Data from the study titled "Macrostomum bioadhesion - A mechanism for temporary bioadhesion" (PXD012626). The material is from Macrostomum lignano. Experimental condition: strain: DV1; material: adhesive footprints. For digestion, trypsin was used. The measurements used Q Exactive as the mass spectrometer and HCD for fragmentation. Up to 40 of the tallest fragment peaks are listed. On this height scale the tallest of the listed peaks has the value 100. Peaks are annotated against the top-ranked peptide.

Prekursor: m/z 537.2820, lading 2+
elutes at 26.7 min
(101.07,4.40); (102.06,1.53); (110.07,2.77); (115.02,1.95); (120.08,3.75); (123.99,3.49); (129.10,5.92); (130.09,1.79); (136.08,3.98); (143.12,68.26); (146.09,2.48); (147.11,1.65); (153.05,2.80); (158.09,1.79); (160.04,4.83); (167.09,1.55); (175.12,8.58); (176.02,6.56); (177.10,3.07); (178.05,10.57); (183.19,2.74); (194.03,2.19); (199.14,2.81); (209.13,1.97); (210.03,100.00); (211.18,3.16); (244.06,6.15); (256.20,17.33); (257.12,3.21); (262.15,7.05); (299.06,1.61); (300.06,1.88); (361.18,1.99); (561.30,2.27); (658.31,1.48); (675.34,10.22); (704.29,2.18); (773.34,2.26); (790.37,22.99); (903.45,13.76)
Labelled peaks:
  175.12 y_1 +R
  361.18 y_3 +GE
  561.30 y_5 +SL
  675.34 y_6 +N
  790.37 y_7 +D
  903.45 y_8 +L
  158.09 y_1-NH3
  658.31 y_6-NH3
  773.34 y_7-NH3
  143.12 a_1
  256.20 a_2
  102.06 immonium E
Candidates:
#1 (+57.02)-ILDNSLGER (0.90)
Modified residues: carbamidomethylation on the N-terminus; Chemical formula: C44H76N14O17; Mass error: -1.7 ppm; Matched intensity: 44%; Observed mass: 1072.549 Da; Residues whose order the peaks leave open: S5-L6, G7-E8